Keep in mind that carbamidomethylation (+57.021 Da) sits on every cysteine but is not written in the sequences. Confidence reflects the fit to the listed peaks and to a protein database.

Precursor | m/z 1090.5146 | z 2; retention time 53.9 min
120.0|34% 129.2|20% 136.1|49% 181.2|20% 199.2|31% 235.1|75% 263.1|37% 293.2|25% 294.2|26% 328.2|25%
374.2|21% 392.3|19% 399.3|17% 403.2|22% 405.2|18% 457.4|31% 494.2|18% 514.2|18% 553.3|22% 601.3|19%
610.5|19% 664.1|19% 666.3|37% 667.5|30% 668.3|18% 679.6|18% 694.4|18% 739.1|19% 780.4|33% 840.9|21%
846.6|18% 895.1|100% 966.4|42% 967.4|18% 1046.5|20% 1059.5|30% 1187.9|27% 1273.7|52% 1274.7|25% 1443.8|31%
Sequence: VYEPTFGLSGYWIDEEFK
Chance of being right: 99%
Formula: C105H142N20O31; Precursor error: -0.2 ppm; Intensity explained: 54%; Bonds covered: 8 of 17; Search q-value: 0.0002; Precursor neutral mass: 2179.015 Da; Order not shown by the fragments: V1-Y2, T5-F6, G7-L8, S9-Y11, I13-E16, F17-K18
Interpreted peaks: 294.2: y2 | 780.4: y6 | 966.4: y7 | 1273.7: y10 | 1443.8: y12 | 846.6: y14^2+ | 895.1: y15^2+ | 263.1: b2 | 392.3: b3 | 129.2: y1-H2O | 405.2: y3-H2O | 374.2: b3-H2O | 235.1: a2 | 120.0: imm. F | 136.1: imm. Y | 967.4: y7 isotope | 1274.7: y10 isotope

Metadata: Derived from Buchnera aphidicola str. APS (Acyrthosiphon pisum). Sample details: strain: APS (symbiont of Acyrthosiphon pisum); material: Buchnera cells isolated from pea aphids; host: Acyrthosiphon pisum line LSR1, 4th instar. The enzyme used for digestion was trypsin. The experiment used Orbitrap Fusion as its mass spectrometer. Fragments were measured at unit resolution, so match them within 0.5 m/z.